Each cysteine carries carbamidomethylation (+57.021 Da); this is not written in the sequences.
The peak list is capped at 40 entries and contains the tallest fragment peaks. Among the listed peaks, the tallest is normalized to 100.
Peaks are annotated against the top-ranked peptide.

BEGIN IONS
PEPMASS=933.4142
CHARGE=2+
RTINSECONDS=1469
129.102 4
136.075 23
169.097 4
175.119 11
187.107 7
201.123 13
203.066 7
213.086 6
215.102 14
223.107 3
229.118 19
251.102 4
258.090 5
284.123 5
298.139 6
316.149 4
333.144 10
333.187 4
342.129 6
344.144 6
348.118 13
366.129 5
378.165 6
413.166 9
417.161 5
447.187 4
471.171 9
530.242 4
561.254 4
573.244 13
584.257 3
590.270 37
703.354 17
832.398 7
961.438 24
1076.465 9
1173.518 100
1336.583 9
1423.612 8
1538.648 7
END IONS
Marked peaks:
175.12 → y1 +R
333.19 → y3 +SA
590.27 → y5 +PC
703.35 → y6 +L
832.40 → y7 +E
961.44 → y8 +E
1076.47 → y9 +D
1173.52 → y10 +P
1336.58 → y11 +Y
1423.61 → y12 +S
1538.65 → y13 +D
215.10 → b2 +VD
530.24 → b5 +IDS
573.24 → y5-NH3
187.11 → a2
201.12 → int DI-CO
203.07 → int DS
213.09 → int PD
223.11 → int SY-CO
229.12 → int DI
251.10 → int SY
258.09 → int PC
298.14 → int IDS-H2O
316.15 → int IDS
342.13 → int PDE
344.14 → int DID
348.12 → int DSY-H2O
366.13 → int DSY
471.17 → int PDEE
584.26 → int PDEEL
136.08 → imm. Y
Top candidate: VDIDSYPDEELPCSAR
Estimated probability: 0.99
Mods: only the fixed ones | Calculated mass: 1864.8149 Da | Bonds covered: 12 of 15 | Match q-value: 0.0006 | Protein match: Thrombospondin-4 (THBS4, F7E0P3) | Position in protein: 465-480 | Species: Equus caballus | Measured neutral mass: 1864.814 Da

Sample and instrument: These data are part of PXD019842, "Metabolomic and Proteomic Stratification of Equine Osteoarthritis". Sampled organism(s): Equus caballus. Recorded for this sample: material: synovial fluid; extract: ProteoMiner depleted. Protein cleavage by trypsin. The instrument used was Q Exactive.